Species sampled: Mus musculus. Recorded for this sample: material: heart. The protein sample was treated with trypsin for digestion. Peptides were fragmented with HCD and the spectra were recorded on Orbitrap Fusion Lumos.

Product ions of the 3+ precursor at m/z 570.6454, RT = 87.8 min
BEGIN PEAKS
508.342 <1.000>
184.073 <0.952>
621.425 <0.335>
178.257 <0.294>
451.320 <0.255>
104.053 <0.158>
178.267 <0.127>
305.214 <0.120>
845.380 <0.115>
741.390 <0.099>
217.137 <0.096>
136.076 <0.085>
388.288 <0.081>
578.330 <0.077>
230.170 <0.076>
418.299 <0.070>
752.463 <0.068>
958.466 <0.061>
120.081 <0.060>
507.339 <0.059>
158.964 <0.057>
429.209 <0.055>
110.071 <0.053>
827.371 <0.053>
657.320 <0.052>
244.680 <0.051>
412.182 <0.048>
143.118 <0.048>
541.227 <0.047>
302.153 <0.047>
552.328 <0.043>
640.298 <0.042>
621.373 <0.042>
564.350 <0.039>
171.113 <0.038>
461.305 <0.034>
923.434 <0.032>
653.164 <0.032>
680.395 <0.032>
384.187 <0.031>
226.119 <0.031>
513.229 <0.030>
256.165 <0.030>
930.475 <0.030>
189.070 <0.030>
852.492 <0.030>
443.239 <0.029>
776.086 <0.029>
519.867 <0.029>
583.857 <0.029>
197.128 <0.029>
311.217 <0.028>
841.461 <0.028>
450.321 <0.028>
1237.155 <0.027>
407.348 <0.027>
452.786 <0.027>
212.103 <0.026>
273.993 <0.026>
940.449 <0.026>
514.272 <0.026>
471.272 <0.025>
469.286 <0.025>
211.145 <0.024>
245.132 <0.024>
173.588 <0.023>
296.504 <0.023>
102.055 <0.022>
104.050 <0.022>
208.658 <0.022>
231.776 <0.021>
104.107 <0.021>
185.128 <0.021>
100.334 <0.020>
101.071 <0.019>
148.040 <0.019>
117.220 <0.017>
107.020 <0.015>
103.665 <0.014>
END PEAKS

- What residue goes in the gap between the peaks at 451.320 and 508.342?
  Here the gap is 57.022, a match for glycine (G) with its residue mass of 57.021.

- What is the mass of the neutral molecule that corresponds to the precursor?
  A neutral mass of 1708.914 Da follows from (m/z − 1.00728) × 3.

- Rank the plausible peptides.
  {"SGGNLEVMGLMLGK(tmtpro)": 0.99}

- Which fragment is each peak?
  451.32 is y1; 508.34 is y2; 621.43 is y3; 311.22 is y3++; 752.46 is y4; 429.21 is b5; 657.32 is b7; 845.38 is b9; 958.47 is b10; 184.07 is b3-H2O; 412.18 is b5-NH3; 541.23 is b6-NH3; 640.30 is b7-NH3; 827.37 is b9-H2O; 940.45 is b10-H2O; 930.48 is a10; 143.12 is GL-CO internal; 171.11 is GL internal; 189.07 is MG internal; 217.14 is LM-CO internal; 245.13 is LM internal; 302.15 is MGL internal; 102.06 is E immonium; 104.05 is M immonium; 305.21 is tag ion